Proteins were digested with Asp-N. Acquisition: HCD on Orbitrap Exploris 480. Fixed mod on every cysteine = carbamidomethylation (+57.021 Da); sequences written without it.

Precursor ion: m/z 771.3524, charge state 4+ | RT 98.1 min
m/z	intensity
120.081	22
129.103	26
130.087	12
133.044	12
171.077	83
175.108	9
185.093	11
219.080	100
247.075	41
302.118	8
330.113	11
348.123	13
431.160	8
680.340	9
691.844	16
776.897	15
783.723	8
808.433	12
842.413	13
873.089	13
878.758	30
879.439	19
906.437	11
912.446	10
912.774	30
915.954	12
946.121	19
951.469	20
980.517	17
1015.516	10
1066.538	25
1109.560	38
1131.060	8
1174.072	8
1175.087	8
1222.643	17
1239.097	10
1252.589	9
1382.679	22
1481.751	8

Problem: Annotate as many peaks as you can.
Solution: 680.340: y5; 808.433: y6; 980.517: y8; 1109.560: y9; 1222.643: y10; 1382.679: y11; 691.844: y11^2; 1481.751: y12; 776.897: y13^2; 842.413: y14^2; 915.954: y15^2; 951.469: y16^2; 1015.516: y17^2; 1174.072: y20^2; 878.758: y23^3; 912.446: y24^3; 247.075: b2; 348.123: b3; 330.113: b3-H2O; 431.160: b4-H2O; 219.080: a2; 120.081: immonium F; 133.044: immonium C(cam); 912.774: y24^3+i

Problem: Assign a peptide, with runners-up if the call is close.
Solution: DMTTGTESETKAFMAVCIETAKRYNLD
Chance of being right: 90%
Other contenders: none close

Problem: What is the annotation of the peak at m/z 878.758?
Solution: m/z 878.758, ion y23^3, the last 23 residues (GTESETKAFMAVCIETAKRYNLD), charge 3+.

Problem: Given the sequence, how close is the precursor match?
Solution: From the calculated m/z, 771.3596, an error of -9.3 ppm follows.

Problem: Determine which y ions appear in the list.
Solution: y5, y6, y8, y9, y10, y11, y12, y13, y14, y15, y16, y17, y20, y23 and y24.